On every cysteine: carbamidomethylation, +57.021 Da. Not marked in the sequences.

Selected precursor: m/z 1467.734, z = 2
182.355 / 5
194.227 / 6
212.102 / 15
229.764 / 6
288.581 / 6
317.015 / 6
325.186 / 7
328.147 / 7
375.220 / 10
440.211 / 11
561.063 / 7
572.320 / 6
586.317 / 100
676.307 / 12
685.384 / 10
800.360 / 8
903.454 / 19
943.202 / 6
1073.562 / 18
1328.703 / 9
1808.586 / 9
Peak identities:
y5: 586.317
y8: 903.454
y10: 1073.562
int PN: 212.102
b7-H2O: 676.307
int PNID: 440.211
y6: 685.384
y3: 375.220
y13: 1328.703
int PTE: 328.147
int PNI: 325.186
Top hit: LGTSFGMPTELETEIAALAVSMVPNIDK [0.60]
Neutral mass: 2933.453 Da

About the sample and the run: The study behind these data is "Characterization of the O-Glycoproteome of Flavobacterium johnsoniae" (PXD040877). The specimen is from Flavobacterium johnsoniae UW101. Conditions of this sample: strain: UW101; material: soluble fraction; extract: SDS-PAGE gel bands, trypsin digest. The digesting enzyme was trypsin. The peptides were measured on Orbitrap Fusion Lumos.